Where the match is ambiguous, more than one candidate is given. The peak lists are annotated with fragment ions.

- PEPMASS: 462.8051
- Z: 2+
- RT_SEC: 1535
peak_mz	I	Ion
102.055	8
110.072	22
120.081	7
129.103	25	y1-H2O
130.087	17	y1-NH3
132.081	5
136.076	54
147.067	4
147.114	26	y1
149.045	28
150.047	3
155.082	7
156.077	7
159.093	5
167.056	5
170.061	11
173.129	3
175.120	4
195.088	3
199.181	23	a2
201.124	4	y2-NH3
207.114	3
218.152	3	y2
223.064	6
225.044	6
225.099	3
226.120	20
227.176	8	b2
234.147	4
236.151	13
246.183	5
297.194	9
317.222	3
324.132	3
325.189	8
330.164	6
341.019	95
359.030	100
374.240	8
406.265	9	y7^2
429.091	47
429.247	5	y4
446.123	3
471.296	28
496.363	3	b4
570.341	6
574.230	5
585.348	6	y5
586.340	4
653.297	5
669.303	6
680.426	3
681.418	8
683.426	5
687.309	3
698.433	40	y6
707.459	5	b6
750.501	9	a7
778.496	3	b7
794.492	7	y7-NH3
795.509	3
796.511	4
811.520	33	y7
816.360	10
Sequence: ILLRPNAK
P(correct): 0.99
PTMs: none
Elemental formula: C42H77N13O10
Mass error: +4.3 ppm
Intensity explained: 27%
Cleavages seen: 6 of 7
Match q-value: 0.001
Organism: Saccharomyces cerevisiae
Order taken from the database: P5-N6

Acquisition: Sample organism: Saccharomyces cerevisiae. Digestion of the proteins employed trypsin. Fragmentation mode: HCD.